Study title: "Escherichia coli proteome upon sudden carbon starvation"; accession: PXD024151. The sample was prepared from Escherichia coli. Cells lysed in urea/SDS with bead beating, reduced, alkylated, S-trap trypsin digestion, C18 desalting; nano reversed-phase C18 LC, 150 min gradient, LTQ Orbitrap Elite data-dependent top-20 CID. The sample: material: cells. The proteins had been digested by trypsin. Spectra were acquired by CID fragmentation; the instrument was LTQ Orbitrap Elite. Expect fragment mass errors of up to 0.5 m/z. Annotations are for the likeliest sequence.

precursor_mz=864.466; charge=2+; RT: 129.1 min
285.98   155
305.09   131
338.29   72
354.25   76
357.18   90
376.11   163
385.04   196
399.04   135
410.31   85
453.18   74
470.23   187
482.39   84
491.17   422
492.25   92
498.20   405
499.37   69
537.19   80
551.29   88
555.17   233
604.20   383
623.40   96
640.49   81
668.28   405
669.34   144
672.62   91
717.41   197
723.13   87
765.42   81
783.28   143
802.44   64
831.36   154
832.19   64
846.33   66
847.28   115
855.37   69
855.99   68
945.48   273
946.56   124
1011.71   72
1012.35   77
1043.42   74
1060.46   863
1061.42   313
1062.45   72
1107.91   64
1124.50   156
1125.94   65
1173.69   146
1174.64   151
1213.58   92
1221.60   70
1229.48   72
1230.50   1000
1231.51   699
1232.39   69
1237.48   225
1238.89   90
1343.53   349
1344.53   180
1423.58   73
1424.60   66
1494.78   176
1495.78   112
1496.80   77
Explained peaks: y3 = 305.09; y4 = 376.11; y5 = 491.17; y6 = 604.20; y7 = 717.41; y8 = 831.36; y9 = 945.48; y10 = 1060.46; y11 = 1173.69; y12 = 1230.50; y13 = 1343.53; b3 = 285.98; b4 = 385.04; b5 = 498.20; b6 = 555.17; b7 = 668.28; b8 = 783.28; b11 = 1124.50; b12 = 1237.48; b14 = 1423.58; b15 = 1494.78; y10-NH3 = 1043.42; y12-NH3 = 1213.58; b6-H2O = 537.19; a4 = 357.18; a5 = 470.23; precursor-H2O++ = 855.37; y5 13C = 492.25; b5 13C = 499.37; b7 13C = 669.34; y8 13C = 832.19; y9 13C = 946.56; y10 13C = 1061.42; y12 13C = 1231.51; y13 13C = 1344.53; b15 13C = 1495.78
Candidates, best first:
* ADVVLGLDNNLLDAASK: 0.99
Theoretical neutral mass: 1726.9101 Da
Intensity explained: 79%
Backbone bonds with an ion: 13 of 16
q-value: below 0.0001
Order not shown by the fragments: A1-V3, S16-K17